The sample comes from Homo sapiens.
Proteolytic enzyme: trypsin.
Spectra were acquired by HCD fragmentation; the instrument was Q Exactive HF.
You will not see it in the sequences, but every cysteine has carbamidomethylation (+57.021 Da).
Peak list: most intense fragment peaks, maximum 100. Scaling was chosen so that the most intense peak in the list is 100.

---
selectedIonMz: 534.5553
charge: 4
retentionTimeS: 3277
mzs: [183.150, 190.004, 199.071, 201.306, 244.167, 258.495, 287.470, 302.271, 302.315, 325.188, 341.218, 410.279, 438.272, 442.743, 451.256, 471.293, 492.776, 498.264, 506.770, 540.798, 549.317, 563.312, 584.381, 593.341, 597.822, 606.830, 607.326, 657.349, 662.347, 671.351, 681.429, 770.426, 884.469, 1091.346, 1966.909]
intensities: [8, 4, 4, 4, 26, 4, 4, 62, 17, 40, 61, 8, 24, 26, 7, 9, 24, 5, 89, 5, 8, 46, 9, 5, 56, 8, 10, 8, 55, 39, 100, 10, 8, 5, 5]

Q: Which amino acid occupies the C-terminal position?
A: Lysine [K].

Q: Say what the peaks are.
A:
244.167,y2
471.293,y4
584.381,y5
681.429,y6
341.218,y6++
770.426,b6
884.469,b7
442.743,b7++
506.770,b8++
563.312,b9++
606.830,b10++
671.351,b11++
498.264,b8-NH3++
597.822,b10-H2O++
662.347,b11-H2O++
325.188,internal PLN
438.272,internal IPLN
607.326,b10++ M+1

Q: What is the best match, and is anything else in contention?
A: RLYLSHNQLSEIPLNLPK [0.99]

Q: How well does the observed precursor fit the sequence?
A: Error in ppm: +1.0 (calculated m/z 534.5547).

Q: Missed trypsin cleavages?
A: 1, located after R1.

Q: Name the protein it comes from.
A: Asporin (ASPN, Q9BXN1), residues 154 to 171.